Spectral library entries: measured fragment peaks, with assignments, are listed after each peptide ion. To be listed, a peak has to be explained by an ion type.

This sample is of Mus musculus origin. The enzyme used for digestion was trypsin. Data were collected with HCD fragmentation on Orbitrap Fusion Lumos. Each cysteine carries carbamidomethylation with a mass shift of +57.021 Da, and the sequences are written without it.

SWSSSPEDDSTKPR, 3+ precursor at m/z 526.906
147.08 = 32 (int(SS-CO))
157.06 = 53 (int(SS-H2O))
159.09 = 47 (immonium W)
175.07 = 43 (int(SS))
175.12 = 40 (y1+)
199.11 = 47 (int(PE-CO))
227.10 = 81 (int(PE))
246.12 = 599 (a2+)
272.17 = 142 (y2+)
274.12 = 369 (b2+)
342.13 = 42 (int(PED))
400.27 = 36 (y3+)
457.16 = 42 (int(PEDD))
474.22 = 37 (y8++)
501.31 = 37 (y4+)
513.75 = 43 (y9-H2O++)
522.75 = 999 (y9++)
557.26 = 129 (y10-H2O++)
566.27 = 378 (y10++)
588.35 = 100 (y5+)
609.78 = 104 (y11++)
644.29 = 70 (y12-H2O++)
653.30 = 465 (y12++)
703.37 = 93 (y6+)
818.40 = 190 (y7+)
947.44 = 127 (y8+)
1044.50 = 301 (y9+)
1131.53 = 47 (y10+)
Estimated probability: 0.99

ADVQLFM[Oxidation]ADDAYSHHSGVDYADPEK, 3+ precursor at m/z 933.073
147.11 = 87 (y1+)
187.07 = 85 (b2+)
227.10 = 121 (int(PE))
228.13 = 313 (int(VQ))
258.14 = 89 (a3+)
276.16 = 53 (y2+)
286.14 = 263 (b3+)
343.16 = 70 (int(DVQ))
355.20 = 52 (y3-H2O+)
373.21 = 999 (y3+)
414.20 = 224 (b4+)
488.24 = 85 (y4+)
499.29 = 51 (a5+)
527.28 = 160 (b5+)
722.34 = 182 (y6+)
837.36 = 66 (y7+)
838.37 = 142 (y15++)
895.88 = 103 (y16++)
953.40 = 92 (y17++)
988.92 = 195 (y18++)
993.45 = 79 (y9+)
1030.43 = 137 (y19-CH4SO++)
1062.43 = 222 (y19++)
1080.48 = 176 (y10+)
1103.97 = 242 (y20-CH4SO++)
1135.97 = 325 (y20++)
1160.51 = 153 (y21-CH4SO++)
1192.51 = 190 (y21++)
1217.54 = 172 (y11+)
1354.60 = 62 (y12+)
1441.63 = 77 (y13+)
Estimated probability: 0.99

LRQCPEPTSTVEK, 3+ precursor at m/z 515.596
129.10 = 121 (y1-H2O+)
199.11 = 113 (int(PT))
227.10 = 276 (int(PE))
253.17 = 57 (b2-NH3+)
270.19 = 59 (b2+)
279.64 = 131 (b4++)
328.17 = 117 (b5++)
381.21 = 215 (y7++)
392.69 = 118 (b6++)
398.25 = 77 (b3+)
530.29 = 101 (a4+)
558.28 = 707 (b4+)
563.30 = 118 (y5+)
664.35 = 142 (y6+)
743.39 = 118 (y7-H2O+)
756.38 = 64 (a6+)
761.40 = 999 (y7+)
784.38 = 251 (b6+)
872.44 = 60 (y8-H2O+)
Estimated probability: 0.99

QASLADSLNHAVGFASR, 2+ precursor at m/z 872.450
110.07 = 578 (immonium H)
175.12 = 750 (y1+)
537.28 = 564 (y5+)
707.38 = 596 (y7+)
863.43 = 610 (precursor-H2O++)
863.93 = 999 (precursor-NH3++)
1071.56 = 561 (y10+)
1158.60 = 760 (y11+)
1273.62 = 793 (y12+)
1344.66 = 718 (y13+)
Estimated probability: 0.90

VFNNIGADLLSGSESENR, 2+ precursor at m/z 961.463
120.08 = 73 (immonium F)
175.12 = 63 (y1+)
219.15 = 96 (a2+)
229.09 = 121 (int(NN))
229.12 = 101 (int(DL))
247.14 = 115 (b2+)
262.12 = 72 (int(FN))
289.16 = 83 (y2+)
342.20 = 109 (int(DLL))
361.19 = 82 (b3+)
376.16 = 66 (int(FNN))
413.24 = 69 (int(ADLL))
475.23 = 142 (b4+)
505.24 = 77 (y4+)
560.32 = 58 (a5+)
588.31 = 72 (b5+)
778.33 = 167 (y7+)
865.36 = 380 (y8+)
978.45 = 245 (y9+)
1091.53 = 215 (y10+)
1206.56 = 209 (y11+)
1277.59 = 144 (y12+)
1316.61 = 66 (y13-H2O+)
1334.62 = 999 (y13+)
1447.70 = 116 (y14+)
Estimated probability: 0.99